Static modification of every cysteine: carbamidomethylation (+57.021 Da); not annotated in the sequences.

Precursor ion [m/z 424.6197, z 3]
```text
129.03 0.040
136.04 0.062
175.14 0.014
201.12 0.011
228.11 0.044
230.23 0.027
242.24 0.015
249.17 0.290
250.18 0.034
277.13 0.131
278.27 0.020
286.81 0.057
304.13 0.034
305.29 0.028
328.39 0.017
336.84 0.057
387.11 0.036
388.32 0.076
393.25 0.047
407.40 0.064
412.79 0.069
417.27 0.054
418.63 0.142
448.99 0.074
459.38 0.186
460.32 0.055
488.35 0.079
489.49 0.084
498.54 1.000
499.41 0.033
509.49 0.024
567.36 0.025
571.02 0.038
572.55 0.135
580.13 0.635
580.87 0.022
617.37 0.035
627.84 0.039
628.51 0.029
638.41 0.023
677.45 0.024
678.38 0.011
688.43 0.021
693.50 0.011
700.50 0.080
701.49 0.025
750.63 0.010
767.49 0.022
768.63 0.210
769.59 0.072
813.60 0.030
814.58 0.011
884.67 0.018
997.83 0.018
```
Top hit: LYVKPVLALKK, 99%
Mods: none
Error: -0.3 ppm
Bonds covered: 7 of 10
Protein: Phosphoribosylformylglycinamidine cyclo-ligase (purM, A6QFS9)
Location: 224-234
Species: Staphylococcus aureus
Precursor neutral mass: 1270.837 Da
Stretches of unproven order: P5-V6, L9-K11
Marked peaks:
| m/z | ion |
|---|---|
| 136.04 | Y immonium |
| 230.23 | y4²⁺ |
| 249.17 | a2 |
| 277.13 | b2 |
| 286.81 | y5²⁺ |
| 388.32 | y3 |
| 407.40 | b7²⁺ |
| 418.63 | p-H2O³⁺ |
| 448.99 | y8²⁺ |
| 459.38 | y4 |
| 460.32 | y4+i |
| 489.49 | y9-H2O²⁺ |
| 498.54 | y9²⁺ |
| 572.55 | y5 |
| 580.13 | y10²⁺ |
| 700.50 | b6 |
| 701.49 | b6+i |
| 768.63 | y7 |
| 769.59 | y7+i |
| 813.60 | b7 |
| 814.58 | b7+i |
| 884.67 | b8 |

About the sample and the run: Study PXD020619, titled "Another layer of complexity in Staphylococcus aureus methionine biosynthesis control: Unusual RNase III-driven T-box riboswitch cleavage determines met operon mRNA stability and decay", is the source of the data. organism=Staphylococcus aureus subsp. aureus str. Newman. Conditions of this sample: strain: Newman; material: cells; medium: chemically defined medium without methionine; treatment: methionine addition after methionine deprivation; dose: 10 mM methionine. Digestion: trypsin. Low-resolution MS/MS; allow 0.5 m/z on fragment masses.